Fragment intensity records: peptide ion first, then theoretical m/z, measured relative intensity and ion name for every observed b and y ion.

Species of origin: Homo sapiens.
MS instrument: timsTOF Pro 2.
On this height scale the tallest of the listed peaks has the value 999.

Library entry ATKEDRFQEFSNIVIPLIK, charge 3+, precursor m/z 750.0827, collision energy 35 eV
430.230	136	b4
470.334	999	y4
553.267	629	b9(2+)
583.418	123	y5
626.801	345	b10(2+)
670.318	542	b11(2+)
682.486	296	y6
727.339	950	b12(2+)
783.881	296	b13(2+)
795.570	358	y7
1143.714	444	y10

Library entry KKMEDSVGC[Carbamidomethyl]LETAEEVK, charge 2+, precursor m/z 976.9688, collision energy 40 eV
375.224	796	y3
632.307	204	b5
676.351	999	y6
719.339	684	b6
1135.530	259	y10
1321.630	721	y12
1436.657	574	y13
1565.700	481	y14

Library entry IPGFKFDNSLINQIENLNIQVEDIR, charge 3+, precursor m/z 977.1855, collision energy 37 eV
493.767	999	y8(2+)
532.273	579	y4
616.837	629	b11(2+)
631.341	542	y5
737.888	604	b13(2+)
759.400	493	y6
849.444	395	y14(2+)
858.951	629	b15(2+)
915.973	358	b16(2+)
972.515	801	b17(2+)
986.527	259	y8
1086.078	136	b19(2+)
1232.667	136	b11

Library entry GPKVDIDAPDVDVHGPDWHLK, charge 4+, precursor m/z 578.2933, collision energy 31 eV
260.197	327	y2
283.176	319	b3
382.245	999	b4
397.256	235	y3
398.714	495	b8(2+)
495.251	210	y8(2+)
497.272	646	b5
544.785	243	y9(2+)
583.335	504	y4
610.356	210	b6
651.833	227	y11(2+)
698.362	462	y5
709.347	92	y12(2+)
725.383	529	b7
757.873	336	y13(2+)
758.376	327	b15(2+)
795.415	176	y6
796.420	789	b8
852.436	210	y7
989.495	294	y8
1088.564	403	y9
1203.591	235	y10
1417.686	92	y12

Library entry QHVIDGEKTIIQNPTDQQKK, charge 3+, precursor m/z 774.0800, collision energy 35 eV
275.208	201	y2
365.193	218	b3
403.266	92	y3
422.730	999	y7(2+)
454.235	311	b8(2+)
478.277	789	b4
479.751	571	y8(2+)
531.325	210	y4
543.781	504	y9(2+)
593.304	344	b5
600.323	109	y10(2+)
617.843	562	b11(2+)
646.352	176	y5
650.326	722	b6
656.865	495	y11(2+)
747.400	101	y6
771.436	101	y13(2+)
844.452	420	y7
864.468	92	y15(2+)
921.981	512	y16(2+)
958.495	504	y8
959.487	260	b17(2+)
978.523	386	y17(2+)
1028.058	319	y18(2+)
1086.554	84	y9
1087.564	361	b19(2+)
1121.595	176	b10
1199.638	227	y10

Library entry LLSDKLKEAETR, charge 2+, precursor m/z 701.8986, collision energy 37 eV
227.175	673	b2
276.167	539	y2
314.207	346	b3
405.209	266	y3
429.234	166	b4
476.246	406	y4
557.329	293	b5
605.289	839	y5
670.413	320	b6
733.384	773	y6
846.468	999	y7
927.551	73	b8
974.563	393	y8
1089.590	306	y9
1127.631	266	b10
1176.622	300	y10
1289.706	67	y11

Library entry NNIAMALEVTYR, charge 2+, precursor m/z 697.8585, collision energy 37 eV
229.093	826	b2
342.177	826	b3
413.214	542	b4
439.230	136	y3
538.298	654	y4
544.255	185	b5
615.292	148	b6
667.341	419	y5
780.425	444	y6
851.462	999	y7
857.419	333	b8
982.503	432	y8
1053.540	728	y9
1166.624	444	y10

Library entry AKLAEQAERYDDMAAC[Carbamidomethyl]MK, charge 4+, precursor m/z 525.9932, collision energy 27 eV
255.114	448	y4(2+)
278.153	408	y2
290.633	471	y5(2+)
384.261	184	b4
438.184	967	y3
509.221	999	y4
513.303	296	b5
580.258	855	y5
630.762	96	y10(2+)
638.320	400	b11(2+)
641.362	336	b6
695.283	176	y11(2+)
695.833	503	b12(2+)
711.299	80	y6
712.399	200	b7
826.326	671	y7

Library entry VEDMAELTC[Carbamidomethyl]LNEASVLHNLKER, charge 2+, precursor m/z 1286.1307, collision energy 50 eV
659.383	204	y5
675.265	204	b6
788.349	629	b7
909.526	444	y7
1008.595	999	y8
1295.707	185	y11

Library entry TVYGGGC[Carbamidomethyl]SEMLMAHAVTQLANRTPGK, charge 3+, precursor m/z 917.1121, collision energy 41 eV
201.123	999	b2
421.208	103	b4
535.251	227	b6
672.379	237	y6
856.500	556	y8
1085.606	258	y10
1108.043	371	y20(2+)
1136.553	721	y21(2+)
1165.064	494	y22(2+)
1184.675	103	y11
1193.575	741	y23(2+)
1275.107	618	y24(2+)
1392.771	412	y13

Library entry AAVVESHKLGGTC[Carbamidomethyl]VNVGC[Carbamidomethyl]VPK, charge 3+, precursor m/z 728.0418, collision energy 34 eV
242.150	574	b3
244.166	396	y2
341.218	544	b4
468.269	257	b9(2+)
560.286	198	y5
655.830	366	b13(2+)
659.354	445	y6
694.352	228	b7
773.397	722	y7
811.920	504	b16(2+)
813.416	396	y15(2+)
856.932	218	y16(2+)
872.466	99	y8
920.446	425	b18(2+)
970.988	564	y18(2+)
992.552	346	b10
1032.496	999	y9
1150.621	99	b12
1190.566	257	y11
1247.587	237	y12
1310.652	208	b13

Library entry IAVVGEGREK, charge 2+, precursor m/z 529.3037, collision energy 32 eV
284.197	367	b3
383.265	105	b4
489.278	929	y4
618.321	38	y5
675.342	999	y6
774.410	390	y7
873.479	32	y8
944.516	70	y9